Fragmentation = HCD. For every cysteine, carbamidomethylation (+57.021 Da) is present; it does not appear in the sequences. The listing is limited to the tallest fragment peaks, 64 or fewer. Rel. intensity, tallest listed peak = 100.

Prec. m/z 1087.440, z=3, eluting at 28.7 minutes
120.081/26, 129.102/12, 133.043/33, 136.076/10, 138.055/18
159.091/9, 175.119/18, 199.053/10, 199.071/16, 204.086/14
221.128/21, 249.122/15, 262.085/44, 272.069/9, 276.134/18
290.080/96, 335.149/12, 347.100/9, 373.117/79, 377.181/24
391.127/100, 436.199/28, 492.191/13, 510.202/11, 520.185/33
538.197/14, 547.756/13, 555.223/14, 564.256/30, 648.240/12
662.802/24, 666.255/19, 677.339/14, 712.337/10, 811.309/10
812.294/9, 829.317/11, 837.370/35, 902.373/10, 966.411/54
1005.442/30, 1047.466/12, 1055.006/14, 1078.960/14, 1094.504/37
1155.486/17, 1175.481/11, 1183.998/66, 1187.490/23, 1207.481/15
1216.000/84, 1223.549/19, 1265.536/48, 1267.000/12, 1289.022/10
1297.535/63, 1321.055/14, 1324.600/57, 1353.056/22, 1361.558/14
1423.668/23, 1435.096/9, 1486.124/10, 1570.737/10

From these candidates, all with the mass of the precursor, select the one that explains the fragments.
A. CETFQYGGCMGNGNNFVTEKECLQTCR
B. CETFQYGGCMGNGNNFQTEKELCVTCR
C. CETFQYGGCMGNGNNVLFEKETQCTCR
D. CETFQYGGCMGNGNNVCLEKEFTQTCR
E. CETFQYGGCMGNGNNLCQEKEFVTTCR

The answer is A. How many b and y ions does each candidate match? 21 for A, 12 for B, 10 for C, 11 for D and 10 for E.

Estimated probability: 90%
Assignments:
| m/z | ion |
|---|---|
| 391.127 | b3 |
| 290.080 | b2 |
| 373.117 | b3-H2O |
| 1324.600 | y10 |
| 966.411 | y7 |
| 262.085 | a2 |
| 1094.504 | y8 |
| 837.370 | y6 |
| 520.185 | b4-H2O |
| 133.043 | a1 |
| 1005.442 | y17-NH3++ |
| 564.256 | y4 |
| 436.199 | y3 |
| 120.081 | imm F |
| 377.181 | int TFQ |
| 662.802 | y10++ |
| 1423.668 | y11 |
| 1353.056 | y23-H2O++ |
| 221.128 | int TF-CO |
| 1223.549 | y9 |
| 666.255 | b5 |
| 276.134 | int FQ |
| 175.119 | y1 |
| 249.122 | int TF |
| 677.339 | y5 |
| 538.197 | b4 |
| 547.756 | y8++ |
| 648.240 | b5-H2O |
| 335.149 | y2 |
| 829.317 | b6 |
| 510.202 | a4 |
| 811.309 | b6-H2O |
| 1570.737 | y12 |
| 1486.124 | y25++ |
| 136.076 | imm Y |
| 712.337 | y11++ |
| 272.069 | b2-H2O |
| 812.294 | b6-NH3 |